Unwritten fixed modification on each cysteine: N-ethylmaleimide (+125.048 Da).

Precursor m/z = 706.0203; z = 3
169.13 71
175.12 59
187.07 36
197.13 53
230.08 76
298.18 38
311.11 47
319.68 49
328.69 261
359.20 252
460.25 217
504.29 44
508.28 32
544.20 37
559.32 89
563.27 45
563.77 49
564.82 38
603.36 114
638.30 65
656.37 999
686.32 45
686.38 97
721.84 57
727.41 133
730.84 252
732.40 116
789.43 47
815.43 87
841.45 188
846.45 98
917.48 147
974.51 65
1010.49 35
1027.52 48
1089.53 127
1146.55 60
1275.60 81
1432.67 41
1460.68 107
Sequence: LRAYVEGGAGDGENAPVTPSR
Conf.: 99%
Modified residues: none
Backbone bonds with an ion: 16 of 20
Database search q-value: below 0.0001
Interpreted peaks: 656.37 y6; 328.69 y6^2; 730.84 b15^2; 359.20 y3; 460.25 y4; 841.45 y8; 917.48 b9; 727.41 y7; 1089.53 b11; 732.40 b6; 603.36 b5; 1460.68 b15; 846.45 b8; 559.32 y5; 1275.60 b13; 169.13 internal PV-CO; 638.30 b13^2; 974.51 b10; 1146.55 b12; 175.12 y1; 721.84 b15-H2O^2; 197.13 internal PV; 563.77 y11-NH3^2 iso1; 319.68 y6-H2O^2; 1027.52 y10; 789.43 b7; 686.32 b14-H2O^2; 563.27 y11-NH3^2; 504.29 b4; 298.18 internal PVT; 187.07 internal EG; 1010.49 y10-NH3

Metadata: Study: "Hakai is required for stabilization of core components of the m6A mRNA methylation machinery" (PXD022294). The material is from Drosophila melanogaster. Conditions of this sample: strain: S2R+; material: cells; genotype: control knockdown (lacZ dsRNA). For digestion, trypsin was used. Peptides were fragmented with HCD and the spectra were recorded on Q Exactive Plus.